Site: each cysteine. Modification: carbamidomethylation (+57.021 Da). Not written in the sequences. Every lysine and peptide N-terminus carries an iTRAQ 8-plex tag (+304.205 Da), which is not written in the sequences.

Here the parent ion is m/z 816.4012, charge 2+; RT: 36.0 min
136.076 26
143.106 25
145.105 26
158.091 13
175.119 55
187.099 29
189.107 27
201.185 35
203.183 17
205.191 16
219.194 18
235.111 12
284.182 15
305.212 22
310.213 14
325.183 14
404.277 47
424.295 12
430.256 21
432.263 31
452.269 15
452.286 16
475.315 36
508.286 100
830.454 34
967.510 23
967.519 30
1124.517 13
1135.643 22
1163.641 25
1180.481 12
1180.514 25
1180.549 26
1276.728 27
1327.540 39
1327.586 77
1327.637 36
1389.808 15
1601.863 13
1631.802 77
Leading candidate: FSSGYYDFSVR
Chance of being right: 0.90
Chemical formula: C69[13C]7H106N17[15N]O22 | Theoretical neutral mass: 1630.7934 Da | Precursor mass error: -3.4 ppm | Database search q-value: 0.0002 | Species: Felis catus | Precursor neutral mass: 1630.788 Da
What each peak is:
  175.119 y1 +R
  508.286 y4 +FSV
  1180.514 y10
  452.286 b1 +F
  1124.517 b7
  158.091 y1-NH3
  1631.802 prec
  136.076 Y immonium
  305.212 cleaved tag

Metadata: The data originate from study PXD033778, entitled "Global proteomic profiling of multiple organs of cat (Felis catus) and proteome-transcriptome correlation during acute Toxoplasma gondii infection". The sample originates from Felis catus. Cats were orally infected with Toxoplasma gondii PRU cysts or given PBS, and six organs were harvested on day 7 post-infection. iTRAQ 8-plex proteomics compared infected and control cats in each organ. The sample: time: 7 days post-infection. Proteins were subjected to digestion with trypsin. Acquired on TripleTOF 5600.